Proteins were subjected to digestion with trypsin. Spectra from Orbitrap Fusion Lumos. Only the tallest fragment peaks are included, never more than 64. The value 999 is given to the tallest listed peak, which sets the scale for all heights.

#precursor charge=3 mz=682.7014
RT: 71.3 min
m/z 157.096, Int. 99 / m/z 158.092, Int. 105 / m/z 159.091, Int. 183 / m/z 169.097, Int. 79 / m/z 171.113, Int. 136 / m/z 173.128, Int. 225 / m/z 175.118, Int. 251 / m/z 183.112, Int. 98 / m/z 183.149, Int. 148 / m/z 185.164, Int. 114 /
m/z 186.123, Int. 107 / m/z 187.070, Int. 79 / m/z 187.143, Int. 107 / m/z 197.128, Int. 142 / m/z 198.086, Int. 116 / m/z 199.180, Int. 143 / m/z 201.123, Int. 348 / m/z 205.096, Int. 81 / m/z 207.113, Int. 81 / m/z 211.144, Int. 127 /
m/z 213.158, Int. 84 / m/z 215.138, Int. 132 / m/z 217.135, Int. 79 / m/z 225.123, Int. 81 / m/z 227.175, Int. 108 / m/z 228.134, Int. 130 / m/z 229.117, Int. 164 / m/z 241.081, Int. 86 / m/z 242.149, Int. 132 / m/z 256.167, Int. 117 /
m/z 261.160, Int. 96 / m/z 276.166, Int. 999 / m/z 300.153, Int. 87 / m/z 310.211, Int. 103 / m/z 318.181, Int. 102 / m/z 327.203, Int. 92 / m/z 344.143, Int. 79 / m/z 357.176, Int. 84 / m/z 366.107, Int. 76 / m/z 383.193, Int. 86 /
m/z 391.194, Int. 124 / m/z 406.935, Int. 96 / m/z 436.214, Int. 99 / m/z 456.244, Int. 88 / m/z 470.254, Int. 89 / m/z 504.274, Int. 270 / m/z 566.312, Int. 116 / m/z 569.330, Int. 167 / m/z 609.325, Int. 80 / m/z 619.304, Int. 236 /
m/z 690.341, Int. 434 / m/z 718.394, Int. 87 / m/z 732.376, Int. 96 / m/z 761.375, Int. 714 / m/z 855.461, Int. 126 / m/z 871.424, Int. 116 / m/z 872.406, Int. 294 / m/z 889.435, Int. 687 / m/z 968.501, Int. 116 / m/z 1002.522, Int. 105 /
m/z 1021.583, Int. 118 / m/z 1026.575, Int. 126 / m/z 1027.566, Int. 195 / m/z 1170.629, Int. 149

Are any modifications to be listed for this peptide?
No modification to report.

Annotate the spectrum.
175.118  y1 +R
276.166  y2 +T
391.194  y3 +D
504.274  y4 +I
619.304  y5 +D
690.341  y6 +A
761.375  y7 +A
889.435  y8 +Q
1002.522  y9 +I
157.096  b2 +VG
256.167  b3 +V
327.203  b4 +A
456.244  b5 +E
569.330  b6 +L
158.092  y1-NH3
871.424  y8-H2O
872.406  y8-NH3
436.214  y8-H2O^2
1026.575  b10-H2O
171.113  VA internal
187.070  AD internal
187.143  TI-CO internal
197.128  TI-H2O internal
199.180  LL-CO internal
201.123  DI-CO internal
215.138  TI internal
227.175  LL internal
228.134  GVA internal
229.117  DI internal
242.149  IQ internal
261.160  LF internal
300.153  VAE internal
344.143  DID internal
357.176  GVAE internal

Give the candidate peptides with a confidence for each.
1. VGVAELLFNTIQAADIDTR [99%]

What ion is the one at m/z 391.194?
The m/z 391.194 peak is y3, meaning the last 3 residues (DTR), charge 1+.